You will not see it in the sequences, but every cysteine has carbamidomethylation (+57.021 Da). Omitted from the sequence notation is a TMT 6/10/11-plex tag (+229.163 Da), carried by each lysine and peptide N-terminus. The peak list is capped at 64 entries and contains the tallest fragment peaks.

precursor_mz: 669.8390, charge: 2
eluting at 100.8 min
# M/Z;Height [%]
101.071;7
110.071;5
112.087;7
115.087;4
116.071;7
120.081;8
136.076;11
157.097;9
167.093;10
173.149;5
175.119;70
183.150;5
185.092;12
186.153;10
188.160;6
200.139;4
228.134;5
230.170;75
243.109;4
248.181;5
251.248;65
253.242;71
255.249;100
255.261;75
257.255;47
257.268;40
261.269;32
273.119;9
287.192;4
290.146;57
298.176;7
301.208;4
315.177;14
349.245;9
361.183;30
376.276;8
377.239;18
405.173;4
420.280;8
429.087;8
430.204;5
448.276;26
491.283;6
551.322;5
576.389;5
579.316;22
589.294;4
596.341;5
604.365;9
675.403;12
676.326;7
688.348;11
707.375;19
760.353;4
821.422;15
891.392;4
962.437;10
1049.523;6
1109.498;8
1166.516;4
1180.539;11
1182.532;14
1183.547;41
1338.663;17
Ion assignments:
y1	175.119
y2	290.146
y3	405.173
y6	760.353
y7	891.392
y8	962.437
b1	377.239
b2	448.276
b3	579.316
b4	707.375
b5	821.422
b7	1049.523
y2-NH3	273.119
a1	349.245
a2	420.280
a3	551.322
p	1338.663
imm Q	101.071
imm R-NH3	112.087
imm F	120.081
cleaved tag	230.170
Suggested sequence: FAMQNLN[Deamidated]DR
Match probability: 0.99
Runners-up: none close
Modified residues: deamidation on N7
Molecular formula: C54[13C]4H92N15[15N]O18S
Calculated monoisotopic mass: 1337.6601 Da
Mass error: +2.5 ppm
Matched intensity: 35%
From protein: Keratin 18a, tandem duplicate 1 (A0A3Q2DAG1)
Residues: 88-96
Residues the ladder does not order: none

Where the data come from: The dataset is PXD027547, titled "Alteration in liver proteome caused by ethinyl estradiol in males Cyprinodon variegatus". The sample material stems from Cyprinodon variegatus. Enzyme: trypsin. Spectrometer: LTQ Orbitrap Elite.